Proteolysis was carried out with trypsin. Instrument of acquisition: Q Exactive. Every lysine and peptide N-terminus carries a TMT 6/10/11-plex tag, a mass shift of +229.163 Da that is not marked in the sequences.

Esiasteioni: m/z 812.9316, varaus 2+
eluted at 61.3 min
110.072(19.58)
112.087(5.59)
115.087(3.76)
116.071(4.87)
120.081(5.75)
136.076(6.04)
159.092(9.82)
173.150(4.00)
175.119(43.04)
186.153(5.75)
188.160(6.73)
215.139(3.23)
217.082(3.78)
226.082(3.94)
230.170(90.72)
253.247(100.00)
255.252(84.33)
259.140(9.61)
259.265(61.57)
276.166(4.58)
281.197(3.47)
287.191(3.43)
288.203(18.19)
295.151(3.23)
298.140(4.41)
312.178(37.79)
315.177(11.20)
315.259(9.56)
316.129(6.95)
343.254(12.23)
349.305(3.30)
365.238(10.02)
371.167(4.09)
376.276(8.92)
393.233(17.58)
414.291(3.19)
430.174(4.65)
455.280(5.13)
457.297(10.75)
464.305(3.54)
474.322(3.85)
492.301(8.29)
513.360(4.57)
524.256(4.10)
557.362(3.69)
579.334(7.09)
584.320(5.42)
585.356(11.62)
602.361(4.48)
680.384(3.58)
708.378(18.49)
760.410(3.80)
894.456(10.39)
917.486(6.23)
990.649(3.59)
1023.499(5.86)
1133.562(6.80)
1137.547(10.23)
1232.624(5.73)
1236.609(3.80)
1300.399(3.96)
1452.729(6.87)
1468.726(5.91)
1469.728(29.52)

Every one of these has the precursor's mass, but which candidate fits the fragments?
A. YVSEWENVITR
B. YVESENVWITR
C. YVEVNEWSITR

A
Count the b and y ions that match: 14 for A, 9 for B and 7 for C.

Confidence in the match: 99%
Explained peaks: 230.17 -> cleaved tag; 175.12 -> y1; 708.38 -> b4; 393.23 -> b1; 894.46 -> b5; 1137.55 -> b7; 365.24 -> a1; 159.09 -> immonium W; 259.14 -> y2-17; 492.30 -> b2; 579.33 -> b3; 1133.56 -> y9; 917.49 -> y7; 136.08 -> immonium Y; 1023.50 -> b6; 1232.62 -> y10; 112.09 -> immonium R-17; 430.17 -> int(WEN); 276.17 -> y2; 602.36 -> y5; 1236.61 -> b8; 680.38 -> a4; 464.31 -> a2